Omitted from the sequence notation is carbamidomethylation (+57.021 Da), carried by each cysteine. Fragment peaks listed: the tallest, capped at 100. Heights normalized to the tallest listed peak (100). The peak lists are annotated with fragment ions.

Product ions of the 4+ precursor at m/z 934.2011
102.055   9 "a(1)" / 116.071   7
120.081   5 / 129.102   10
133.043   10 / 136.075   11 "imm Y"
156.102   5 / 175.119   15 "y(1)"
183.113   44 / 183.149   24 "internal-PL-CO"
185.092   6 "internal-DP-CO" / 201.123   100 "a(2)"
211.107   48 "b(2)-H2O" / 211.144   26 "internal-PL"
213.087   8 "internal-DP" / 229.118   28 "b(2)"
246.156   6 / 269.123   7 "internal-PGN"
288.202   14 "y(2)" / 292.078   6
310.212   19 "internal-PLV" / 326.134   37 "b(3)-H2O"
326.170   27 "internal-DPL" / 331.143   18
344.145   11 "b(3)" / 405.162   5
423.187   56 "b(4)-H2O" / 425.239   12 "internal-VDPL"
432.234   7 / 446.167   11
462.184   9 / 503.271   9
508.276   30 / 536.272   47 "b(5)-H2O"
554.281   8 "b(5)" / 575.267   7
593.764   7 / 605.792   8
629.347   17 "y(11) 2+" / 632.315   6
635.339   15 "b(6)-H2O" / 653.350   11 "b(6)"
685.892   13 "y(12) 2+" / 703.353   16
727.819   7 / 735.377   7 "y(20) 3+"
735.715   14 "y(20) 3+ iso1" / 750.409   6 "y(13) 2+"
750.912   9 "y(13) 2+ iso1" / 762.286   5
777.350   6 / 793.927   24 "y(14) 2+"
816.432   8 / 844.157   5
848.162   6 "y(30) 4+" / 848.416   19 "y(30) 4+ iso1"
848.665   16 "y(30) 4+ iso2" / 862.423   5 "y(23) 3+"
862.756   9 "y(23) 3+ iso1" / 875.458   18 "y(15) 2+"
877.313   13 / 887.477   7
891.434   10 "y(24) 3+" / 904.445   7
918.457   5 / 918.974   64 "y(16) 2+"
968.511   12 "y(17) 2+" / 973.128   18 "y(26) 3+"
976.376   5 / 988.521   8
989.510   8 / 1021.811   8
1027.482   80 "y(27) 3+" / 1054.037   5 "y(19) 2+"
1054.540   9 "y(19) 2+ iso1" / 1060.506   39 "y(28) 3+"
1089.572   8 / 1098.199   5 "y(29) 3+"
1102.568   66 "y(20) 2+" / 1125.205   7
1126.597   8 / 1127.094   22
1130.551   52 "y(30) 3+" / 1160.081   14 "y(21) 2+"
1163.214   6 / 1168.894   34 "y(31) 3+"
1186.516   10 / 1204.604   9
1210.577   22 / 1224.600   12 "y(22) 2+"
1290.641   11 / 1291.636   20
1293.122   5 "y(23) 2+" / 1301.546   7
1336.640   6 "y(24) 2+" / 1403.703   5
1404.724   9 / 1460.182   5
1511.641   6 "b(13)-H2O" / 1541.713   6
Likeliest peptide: EVDPLVYNMSHEDPGNVSYSEIGGLSEQIRELR via the M+1 peak (prob. 0.90)
Formula: C160H250N44O57S | Intensity explained: 71% | Bond coverage: 21 of 32 | Source protein: 26S proteasome regulatory subunit 10B (PSMC6, P62333) | Measured neutral mass: 3732.775 Da (M+1 peak) | Residues whose order the peaks leave open: E1-V2, N8-M9, G15-N16, G23-E31

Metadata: The sample comes from Homo sapiens. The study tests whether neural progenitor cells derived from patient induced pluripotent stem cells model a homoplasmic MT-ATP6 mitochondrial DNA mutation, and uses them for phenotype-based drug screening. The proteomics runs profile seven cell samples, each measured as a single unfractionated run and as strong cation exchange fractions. Sample conditions: method: strong cation exchange fractionation; extract: strong cation exchange peptide fraction; fraction: SCX fraction 5. Digestion: trypsin. The spectra were recorded with HCD fragmentation.